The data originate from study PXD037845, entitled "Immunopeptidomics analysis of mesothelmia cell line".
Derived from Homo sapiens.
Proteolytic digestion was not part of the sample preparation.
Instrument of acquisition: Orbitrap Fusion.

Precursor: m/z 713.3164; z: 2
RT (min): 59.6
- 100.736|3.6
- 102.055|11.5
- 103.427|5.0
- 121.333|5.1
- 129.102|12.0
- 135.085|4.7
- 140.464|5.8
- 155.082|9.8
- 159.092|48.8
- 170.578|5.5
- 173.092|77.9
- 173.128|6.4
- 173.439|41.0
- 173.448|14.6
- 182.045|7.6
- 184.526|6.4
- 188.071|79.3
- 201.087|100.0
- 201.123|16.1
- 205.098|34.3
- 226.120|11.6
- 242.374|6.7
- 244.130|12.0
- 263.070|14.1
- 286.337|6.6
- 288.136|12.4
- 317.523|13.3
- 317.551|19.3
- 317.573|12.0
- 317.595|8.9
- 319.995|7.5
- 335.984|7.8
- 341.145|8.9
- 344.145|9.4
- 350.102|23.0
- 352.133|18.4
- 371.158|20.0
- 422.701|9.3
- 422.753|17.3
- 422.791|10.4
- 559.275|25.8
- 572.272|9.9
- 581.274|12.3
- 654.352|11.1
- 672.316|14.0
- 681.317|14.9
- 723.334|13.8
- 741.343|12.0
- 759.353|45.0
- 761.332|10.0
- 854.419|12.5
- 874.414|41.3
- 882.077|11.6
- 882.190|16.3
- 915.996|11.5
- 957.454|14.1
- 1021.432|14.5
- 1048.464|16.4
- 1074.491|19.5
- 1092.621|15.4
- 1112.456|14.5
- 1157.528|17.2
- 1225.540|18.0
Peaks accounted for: Imm-E = 102.055, Imm-W = 159.092, a2 = 173.092, b2 = 201.087, y1 = 205.098, y2-64 = 288.136, int. LDD = 344.145, int. SDM[Oxidation] = 350.102, y2 = 352.133, b6 = 672.316, p-64^2 = 681.317, b7-18 = 741.343, b7 = 759.353, b8-18 = 854.419, y9-64 = 1048.464, b10 = 1074.491, y9 = 1112.456, b11-64 = 1157.528, y10 = 1225.540
Best match: AELDDKSISDM[Oxidation]W - 99%
PTMs: oxidation on M11
Chemical formula: C60H92N14O24S
Calculated mass: 1424.6130 Da
Error: +3.7 ppm
Matched intensity: 46%
From protein: Nuclear pore complex protein Nup93 (NUP93, Q8N1F7)
Species: Homo sapiens
Observed mass: 1424.618 Da
Order taken from the database: A1-E2, D4-K6, I8-D10